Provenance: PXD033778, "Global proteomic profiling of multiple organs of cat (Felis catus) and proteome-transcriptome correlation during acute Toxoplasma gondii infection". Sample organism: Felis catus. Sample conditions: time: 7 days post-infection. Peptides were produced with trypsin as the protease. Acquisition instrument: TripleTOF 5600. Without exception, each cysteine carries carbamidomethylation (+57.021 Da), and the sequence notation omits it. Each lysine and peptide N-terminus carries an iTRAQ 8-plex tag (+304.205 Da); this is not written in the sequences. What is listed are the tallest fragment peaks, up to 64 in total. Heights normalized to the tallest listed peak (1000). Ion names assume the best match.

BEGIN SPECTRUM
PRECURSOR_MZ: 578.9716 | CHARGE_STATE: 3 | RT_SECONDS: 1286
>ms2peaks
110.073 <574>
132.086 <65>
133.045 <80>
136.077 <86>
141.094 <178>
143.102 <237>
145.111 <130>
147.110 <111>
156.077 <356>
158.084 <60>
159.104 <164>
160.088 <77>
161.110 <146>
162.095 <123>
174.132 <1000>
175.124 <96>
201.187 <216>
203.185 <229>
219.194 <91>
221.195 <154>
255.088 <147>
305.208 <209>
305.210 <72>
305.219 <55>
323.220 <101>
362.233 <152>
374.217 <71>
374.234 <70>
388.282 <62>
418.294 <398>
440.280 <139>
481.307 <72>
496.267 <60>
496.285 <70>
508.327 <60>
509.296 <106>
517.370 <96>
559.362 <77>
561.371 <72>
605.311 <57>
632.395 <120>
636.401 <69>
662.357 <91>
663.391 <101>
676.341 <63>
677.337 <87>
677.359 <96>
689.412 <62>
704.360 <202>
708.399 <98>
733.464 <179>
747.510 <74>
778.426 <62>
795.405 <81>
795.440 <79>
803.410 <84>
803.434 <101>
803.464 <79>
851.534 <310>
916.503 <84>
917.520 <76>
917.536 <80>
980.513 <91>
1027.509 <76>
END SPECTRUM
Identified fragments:
mz,ion
704.360,y6
803.434,y7
1027.509,y9
362.233,b1
509.296,b2
708.399,b4
795.440,b5
481.307,a2
110.073,imm(H)
Rank 1: GFAQSHVVEDVSR
Certainty: 0.98
PTMs: only the fixed ones; Monoisotopic mass: 1733.9004 Da; Precursor mass error: -4.2 ppm; Matched intensity: 17%; Bonds covered: 6 of 12; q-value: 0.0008; Protein's organism: Felis catus; Precursor neutral mass: 1733.893 Da; Order not shown by the fragments: A3-Q4, V8-R13